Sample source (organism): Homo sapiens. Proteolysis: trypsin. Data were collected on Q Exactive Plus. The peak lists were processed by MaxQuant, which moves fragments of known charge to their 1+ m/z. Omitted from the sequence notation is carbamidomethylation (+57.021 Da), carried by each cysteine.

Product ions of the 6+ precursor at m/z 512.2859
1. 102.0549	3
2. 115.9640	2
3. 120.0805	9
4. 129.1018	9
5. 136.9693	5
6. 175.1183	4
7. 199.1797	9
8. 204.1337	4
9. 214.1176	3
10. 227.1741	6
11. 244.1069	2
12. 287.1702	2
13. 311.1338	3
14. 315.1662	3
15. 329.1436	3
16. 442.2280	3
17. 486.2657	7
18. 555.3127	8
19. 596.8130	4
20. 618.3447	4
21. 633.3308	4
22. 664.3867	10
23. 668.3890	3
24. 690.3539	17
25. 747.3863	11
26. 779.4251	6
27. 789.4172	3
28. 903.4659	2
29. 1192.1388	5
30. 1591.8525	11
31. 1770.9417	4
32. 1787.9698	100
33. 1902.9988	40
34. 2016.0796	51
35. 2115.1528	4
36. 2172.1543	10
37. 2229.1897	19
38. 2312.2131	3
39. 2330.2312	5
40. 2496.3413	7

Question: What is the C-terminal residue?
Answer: It is arginine (R).

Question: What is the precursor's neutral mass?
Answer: 3067.672 Da [(m/z − 1.00728) × 6].

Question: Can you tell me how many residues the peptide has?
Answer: Peptide length = 28 residues.

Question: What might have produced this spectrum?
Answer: LLEAQIATGGVIDPVHSHRVPVDVAYRR, 99%

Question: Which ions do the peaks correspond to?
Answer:
102.0549  imm E
175.1183  y1
199.1797  a2
214.1176  internal-GGV
227.1741  b2
311.1338  internal-EAQ-H2O
315.1662  internal-TGGV
329.1436  internal-EAQ
442.2280  internal-LEAQ
555.3127  b5
664.3867  y5
668.3890  b6
1192.1388  y22-H2O++
1591.8525  y13
1770.9417  y15-NH3
1787.9698  y15
1902.9988  y16
2016.0796  y17
2115.1528  y18
2172.1543  y19
2229.1897  y20
2312.2131  y21-H2O
2330.2312  y21
2496.3413  y23-H2O